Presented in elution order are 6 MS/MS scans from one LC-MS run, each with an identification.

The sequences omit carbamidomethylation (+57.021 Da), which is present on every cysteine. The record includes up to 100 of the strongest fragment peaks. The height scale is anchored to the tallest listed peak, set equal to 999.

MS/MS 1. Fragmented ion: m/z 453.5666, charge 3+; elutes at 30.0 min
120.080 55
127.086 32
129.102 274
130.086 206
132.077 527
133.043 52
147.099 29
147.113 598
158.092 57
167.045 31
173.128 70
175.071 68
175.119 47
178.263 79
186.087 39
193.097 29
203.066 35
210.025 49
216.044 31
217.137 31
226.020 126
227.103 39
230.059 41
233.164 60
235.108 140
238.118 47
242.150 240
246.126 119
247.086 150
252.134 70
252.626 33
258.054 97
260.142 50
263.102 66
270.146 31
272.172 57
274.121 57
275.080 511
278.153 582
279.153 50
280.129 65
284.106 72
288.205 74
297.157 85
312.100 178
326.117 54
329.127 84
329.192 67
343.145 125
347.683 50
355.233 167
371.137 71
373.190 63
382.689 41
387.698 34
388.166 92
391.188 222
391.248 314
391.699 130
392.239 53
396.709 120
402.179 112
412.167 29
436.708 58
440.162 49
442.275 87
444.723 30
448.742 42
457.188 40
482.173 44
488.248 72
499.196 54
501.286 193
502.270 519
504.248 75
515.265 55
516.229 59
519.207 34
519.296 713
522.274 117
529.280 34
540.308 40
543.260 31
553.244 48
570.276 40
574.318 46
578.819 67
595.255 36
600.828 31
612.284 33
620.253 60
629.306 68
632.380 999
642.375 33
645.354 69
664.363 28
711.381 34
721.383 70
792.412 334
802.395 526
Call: DSLFVRHPEMK - 99%
Modified residues: none
Calculated mass: 1357.6813 Da
Residues whose order the peaks leave open: D1-S2, V5-H7, P8-E9
Matched peaks: 147.113: y1, 278.153: y2, 504.248: y4, 252.626: y4^2+, 448.742: y7^2+, 522.274: y8^2+, 578.819: y9^2+, 203.066: b2, 129.102: y1-18, 130.086: y1-17, 260.142: y2-18, 175.071: a2, 120.080: Imm-F
Probable co-eluting peptide: NCIQLMK, charge 2, m/z 453.73; its peaks: 275.080: b2, 388.166: b3, 519.296: y4, 629.306: b5, 632.380: y5, 792.412: y6

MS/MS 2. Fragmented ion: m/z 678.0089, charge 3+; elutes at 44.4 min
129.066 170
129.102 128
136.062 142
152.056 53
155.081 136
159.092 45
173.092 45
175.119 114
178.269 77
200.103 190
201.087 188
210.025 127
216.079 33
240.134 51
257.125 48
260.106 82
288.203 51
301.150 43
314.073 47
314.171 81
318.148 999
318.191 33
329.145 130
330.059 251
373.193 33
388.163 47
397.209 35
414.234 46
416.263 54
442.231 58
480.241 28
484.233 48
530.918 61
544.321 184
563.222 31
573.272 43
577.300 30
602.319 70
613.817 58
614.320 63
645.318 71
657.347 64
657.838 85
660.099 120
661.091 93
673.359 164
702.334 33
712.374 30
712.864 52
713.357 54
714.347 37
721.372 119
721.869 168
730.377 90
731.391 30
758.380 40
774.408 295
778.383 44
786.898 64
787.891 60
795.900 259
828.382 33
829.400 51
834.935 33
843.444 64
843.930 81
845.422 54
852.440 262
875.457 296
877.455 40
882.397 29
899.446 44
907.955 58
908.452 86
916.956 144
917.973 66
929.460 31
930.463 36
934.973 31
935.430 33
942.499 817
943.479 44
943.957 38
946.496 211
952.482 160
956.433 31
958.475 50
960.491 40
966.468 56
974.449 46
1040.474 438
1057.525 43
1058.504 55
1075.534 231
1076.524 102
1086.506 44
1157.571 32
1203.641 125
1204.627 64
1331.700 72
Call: GAAELMQQKEATTEQQLR - 99%
Modified residues: none
Calculated mass: 2031.0055 Da
Residues whose order the peaks leave open: G1-A2
Matched peaks: 175.119: y1, 288.203: y2, 416.263: y3, 544.321: y4, 673.359: y5, 774.408: y6, 875.457: y7, 946.496: y8, 1075.534: y9, 1203.641: y10, 602.319: y10^2+, 1331.700: y11, 730.377: y12^2+, 795.900: y13^2+, 852.440: y14^2+, 916.956: y15^2+, 952.482: y16^2+, 129.066: b2, 200.103: b3, 329.145: b4, 442.231: b5, 573.272: b6, 829.400: b8, 1157.571: b11, 929.460: b17^2+, 1057.525: y9-18, 1058.504: y9-17, 657.347: y11-18^2+, 657.838: y11-17^2+, 721.372: y12-18^2+, 721.869: y12-17^2+, 786.898: y13-18^2+, 843.444: y14-18^2+, 843.930: y14-17^2+, 907.955: y15-18^2+, 908.452: y15-17^2+, 943.479: y16-18^2+, 943.957: y16-17^2+, 301.150: a4, 414.234: a5, 155.081: internal AT-18, 173.092: internal AT, 201.087: internal AE, 257.125: internal QQ, 260.106: internal MQ, 314.171: internal AEL, 373.193: internal LMQ, 388.163: internal MQQ

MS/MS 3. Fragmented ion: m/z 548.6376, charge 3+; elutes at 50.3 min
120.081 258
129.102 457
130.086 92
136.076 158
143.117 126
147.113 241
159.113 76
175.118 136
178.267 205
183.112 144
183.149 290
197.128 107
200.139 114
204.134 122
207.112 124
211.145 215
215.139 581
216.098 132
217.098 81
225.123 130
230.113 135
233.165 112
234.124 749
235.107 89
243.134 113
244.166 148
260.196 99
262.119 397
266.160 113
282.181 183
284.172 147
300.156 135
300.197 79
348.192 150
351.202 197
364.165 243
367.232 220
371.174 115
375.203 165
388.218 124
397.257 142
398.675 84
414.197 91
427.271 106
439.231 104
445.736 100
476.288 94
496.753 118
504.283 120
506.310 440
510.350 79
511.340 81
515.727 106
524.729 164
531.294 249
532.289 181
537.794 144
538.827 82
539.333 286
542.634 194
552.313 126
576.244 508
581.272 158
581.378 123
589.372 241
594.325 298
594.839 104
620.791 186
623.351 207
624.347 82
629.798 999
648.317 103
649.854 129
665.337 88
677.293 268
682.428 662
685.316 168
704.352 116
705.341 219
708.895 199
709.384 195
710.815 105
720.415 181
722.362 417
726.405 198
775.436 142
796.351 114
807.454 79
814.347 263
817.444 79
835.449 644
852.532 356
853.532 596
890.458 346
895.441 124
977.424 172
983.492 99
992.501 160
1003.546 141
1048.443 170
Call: QVTQLAIDTEERLK - 90%
Modified residues: none
Calculated mass: 1642.8890 Da
Residues whose order the peaks leave open: Q1-V2, T3-Q4, T9-R12
Matched peaks: 147.113: y1, 260.196: y2, 775.436: y6, 388.218: y6^2+, 890.458: y7, 445.736: y7^2+, 1003.546: y8, 537.794: y9^2+, 594.325: y10^2+, 708.895: y12^2+, 129.102: y1-18, 130.086: y1-17, 649.854: y11-17^2+, 439.231: b4-18, 552.313: b5-18, 623.351: b6-18, 624.347: b6-17, 200.139: a2, 542.634: parent-18^3+

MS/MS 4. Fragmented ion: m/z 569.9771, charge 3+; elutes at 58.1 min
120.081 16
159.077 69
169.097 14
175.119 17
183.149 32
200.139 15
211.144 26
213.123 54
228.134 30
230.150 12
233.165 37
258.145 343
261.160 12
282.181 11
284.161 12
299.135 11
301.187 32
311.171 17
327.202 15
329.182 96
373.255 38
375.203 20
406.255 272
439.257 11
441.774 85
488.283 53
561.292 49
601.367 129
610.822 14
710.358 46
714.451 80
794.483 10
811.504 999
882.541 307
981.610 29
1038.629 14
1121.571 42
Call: FINLVPSNLPHEATR - 90%
Modified residues: none
Calculated mass: 1706.9104 Da
Residues whose order the peaks leave open: F1-I2, P6-L9, P10-T14
Matched peaks: 175.119: y1, 710.358: y6, 1121.571: y10, 561.292: y10^2+, 610.822: y11^2+, 261.160: b2, 375.203: b3, 488.283: b4, 233.165: a2, 120.081: Imm-F
Probable co-eluting peptide: TGVAPIIDVVR, charge 2, m/z 570.34; its peaks: 159.077: b2, 258.145: b3, 329.182: b4, 373.255: y3, 601.367: y5, 714.451: y6, 811.504: y7, 882.541: y8, 981.610: y9, 1038.629: y10

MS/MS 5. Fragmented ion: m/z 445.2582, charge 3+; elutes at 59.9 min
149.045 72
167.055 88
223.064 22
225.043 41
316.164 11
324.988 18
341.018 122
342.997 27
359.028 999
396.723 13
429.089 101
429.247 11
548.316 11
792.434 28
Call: IPAFLPFSTGKR - 90%
Modified residues: none
Calculated mass: 1332.7554 Da
Residues whose order the peaks leave open: I1-F4, P6-F7, S8-R12
Matched peaks: 548.316: y5, 792.434: y7, 396.723: y7^2+, 429.247: b4

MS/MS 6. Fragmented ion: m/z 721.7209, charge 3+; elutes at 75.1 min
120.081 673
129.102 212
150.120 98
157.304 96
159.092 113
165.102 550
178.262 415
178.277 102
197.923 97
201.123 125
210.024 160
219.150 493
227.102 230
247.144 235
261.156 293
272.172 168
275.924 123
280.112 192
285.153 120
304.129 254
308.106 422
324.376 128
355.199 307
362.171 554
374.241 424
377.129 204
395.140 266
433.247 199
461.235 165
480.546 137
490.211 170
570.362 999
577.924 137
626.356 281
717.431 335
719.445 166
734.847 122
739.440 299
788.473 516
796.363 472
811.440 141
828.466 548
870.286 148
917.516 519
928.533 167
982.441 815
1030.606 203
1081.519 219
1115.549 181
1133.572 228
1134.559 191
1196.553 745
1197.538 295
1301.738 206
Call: FCSLPEKGTLIEAFPVLGGK - 99%
Modified residues: only the fixed ones
Calculated mass: 2162.1446 Da
Residues whose order the peaks leave open: F1-C2, P5-K7, G8-L10, P15-V16, G18-K20
Matched peaks: 261.156: y3, 374.241: y4, 570.362: y6, 717.431: y7, 788.473: y8, 917.516: y9, 1030.606: y10, 1301.738: y13, 828.466: y16^2+, 928.533: y18^2+, 308.106: b2, 395.140: b3, 1133.572: b10, 129.102: y1-18, 377.129: b3-18, 490.211: b4-18, 1115.549: b10-18, 280.112: a2, 201.123: internal SL, 227.102: internal PE, 355.199: internal PEK, 626.356: internal PEKGTL, 120.081: Imm-F
Probable co-eluting peptide: FVDVWTYEMPR, charge 2, m/z 721.84; its peaks: 247.144: b2, 272.172: y2, 362.171: b3, 796.363: y6, 982.441: y7, 1081.519: y8

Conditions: Species sampled: Mus musculus. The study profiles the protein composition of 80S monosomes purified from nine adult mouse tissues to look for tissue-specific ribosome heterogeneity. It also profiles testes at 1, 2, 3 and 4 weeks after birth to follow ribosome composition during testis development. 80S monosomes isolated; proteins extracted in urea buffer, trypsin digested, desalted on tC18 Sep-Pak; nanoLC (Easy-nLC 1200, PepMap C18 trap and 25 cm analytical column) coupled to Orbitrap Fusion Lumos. Recorded for this sample: material: liver; time: adult; extract: 80S ribosome (monosome) proteins. Digestion: trypsin. MS instrument: Orbitrap Fusion Lumos | fragmentation: HCD.